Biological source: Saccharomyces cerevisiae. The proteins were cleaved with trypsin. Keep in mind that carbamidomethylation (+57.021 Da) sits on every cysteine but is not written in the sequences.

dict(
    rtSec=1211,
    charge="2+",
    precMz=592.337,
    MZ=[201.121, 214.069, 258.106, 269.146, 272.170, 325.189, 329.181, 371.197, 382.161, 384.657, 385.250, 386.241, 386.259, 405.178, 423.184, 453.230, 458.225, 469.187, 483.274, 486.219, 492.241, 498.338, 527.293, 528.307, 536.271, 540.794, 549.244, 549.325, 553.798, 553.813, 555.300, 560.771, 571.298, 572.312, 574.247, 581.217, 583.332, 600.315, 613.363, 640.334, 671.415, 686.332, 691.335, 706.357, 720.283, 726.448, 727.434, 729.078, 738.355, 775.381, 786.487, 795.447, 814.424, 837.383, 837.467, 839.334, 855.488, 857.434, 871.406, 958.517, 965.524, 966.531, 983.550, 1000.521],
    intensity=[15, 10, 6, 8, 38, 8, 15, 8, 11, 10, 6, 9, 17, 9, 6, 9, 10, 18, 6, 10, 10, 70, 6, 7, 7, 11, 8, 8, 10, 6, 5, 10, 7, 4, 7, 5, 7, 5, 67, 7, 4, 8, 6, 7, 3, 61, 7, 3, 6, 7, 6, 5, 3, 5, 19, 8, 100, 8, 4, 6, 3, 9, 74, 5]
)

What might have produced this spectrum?
  SLQELDLLPR (confidence 99%)

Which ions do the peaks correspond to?
y2 at 272.170, y3 at 385.250, y4 at 498.338, y5 at 613.363, y6 at 726.448, y7 at 855.488, y8 at 983.550, b2 at 201.121, b3 at 329.181, b4 at 458.225, b5 at 571.298, b6 at 686.332, y7-H2O at 837.467, y8-H2O at 965.524, y8-NH3 at 966.531, y8-H2O++ at 483.274, parent-H2O++ at 583.332, internal-QE at 258.106, internal-LQE at 371.197, internal-QELD at 486.219

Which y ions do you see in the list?
y2, y3, y4, y5, y6, y7 and y8.

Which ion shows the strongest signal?
The ion y7 accounts for m/z 855.488: the last 7 residues (ELDLLPR), charge 1+.